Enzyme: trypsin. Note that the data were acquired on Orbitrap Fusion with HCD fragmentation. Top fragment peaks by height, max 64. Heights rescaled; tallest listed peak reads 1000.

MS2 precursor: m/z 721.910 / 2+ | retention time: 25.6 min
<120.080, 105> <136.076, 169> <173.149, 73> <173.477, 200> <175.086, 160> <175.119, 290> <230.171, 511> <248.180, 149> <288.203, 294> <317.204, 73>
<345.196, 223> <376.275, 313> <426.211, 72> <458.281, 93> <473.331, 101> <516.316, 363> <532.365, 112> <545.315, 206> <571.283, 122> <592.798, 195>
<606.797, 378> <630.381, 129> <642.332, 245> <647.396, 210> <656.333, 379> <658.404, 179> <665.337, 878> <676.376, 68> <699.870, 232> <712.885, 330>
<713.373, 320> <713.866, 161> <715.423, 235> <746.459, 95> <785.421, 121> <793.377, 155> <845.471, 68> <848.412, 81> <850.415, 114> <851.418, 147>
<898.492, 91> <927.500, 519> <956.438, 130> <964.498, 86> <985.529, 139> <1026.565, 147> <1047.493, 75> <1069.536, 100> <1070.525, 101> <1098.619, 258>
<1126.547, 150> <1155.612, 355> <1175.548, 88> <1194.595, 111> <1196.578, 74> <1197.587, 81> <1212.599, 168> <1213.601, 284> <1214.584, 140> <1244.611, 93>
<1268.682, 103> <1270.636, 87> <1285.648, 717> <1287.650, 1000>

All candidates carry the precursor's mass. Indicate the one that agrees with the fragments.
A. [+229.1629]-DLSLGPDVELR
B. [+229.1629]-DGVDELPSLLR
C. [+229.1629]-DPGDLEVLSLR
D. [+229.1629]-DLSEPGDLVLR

Selected: A, [+229.1629]-DLSLGPDVELR.

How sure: 0.99
Identified fragments:
m/z 175.119: y1+
m/z 230.171: cleaved tag
m/z 288.203: y2+
m/z 317.204: a1+
m/z 345.196: b1+
m/z 458.281: b2+
m/z 516.316: y4+
m/z 545.315: b3+
m/z 658.404: b4+
m/z 715.423: b5+
m/z 785.421: y7+
m/z 898.492: y8+
m/z 927.500: b7+
m/z 985.529: y9+
m/z 1026.565: b8+
m/z 1098.619: y10+
m/z 1155.612: b9+
m/z 1268.682: b10+